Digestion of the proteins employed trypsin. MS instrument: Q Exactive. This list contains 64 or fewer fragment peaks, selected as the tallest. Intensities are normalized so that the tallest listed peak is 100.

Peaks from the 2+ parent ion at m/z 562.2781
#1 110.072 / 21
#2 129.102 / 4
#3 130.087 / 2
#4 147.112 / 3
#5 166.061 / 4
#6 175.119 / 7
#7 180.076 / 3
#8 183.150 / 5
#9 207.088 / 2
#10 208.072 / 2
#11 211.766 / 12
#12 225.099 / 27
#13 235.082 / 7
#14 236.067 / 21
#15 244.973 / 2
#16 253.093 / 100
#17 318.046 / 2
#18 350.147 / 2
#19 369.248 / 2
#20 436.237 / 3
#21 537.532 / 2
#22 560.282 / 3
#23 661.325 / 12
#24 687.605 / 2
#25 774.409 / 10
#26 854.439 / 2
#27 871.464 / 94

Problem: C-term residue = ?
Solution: R (arginine).

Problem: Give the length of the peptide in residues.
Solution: Peptide length = 9 residues.

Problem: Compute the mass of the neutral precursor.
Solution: It comes to 1122.542 Da, via (m/z − 1.00728) × 2.

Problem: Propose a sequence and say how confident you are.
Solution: DHPLTEQQR - almost certain, 99%

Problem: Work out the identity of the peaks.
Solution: 175.119 [y1+] | 560.282 [y4+] | 661.325 [y5+] | 774.409 [y6+] | 871.464 [y7+] | 436.237 [y7++] | 253.093 [b2+] | 350.147 [b3+] | 854.439 [y7-NH3+] | 235.082 [b2-H2O+] | 225.099 [a2+] | 110.072 [imm(H)]

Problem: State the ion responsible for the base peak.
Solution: m/z 253.093 is b2+: the first 2 residues (DH), charge 1+.

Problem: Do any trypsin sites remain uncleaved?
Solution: No missed sites.

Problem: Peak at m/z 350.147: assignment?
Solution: The ion b3+ gives the peak at m/z 350.147; it corresponds to the first 3 residues (DHP), charge 1+.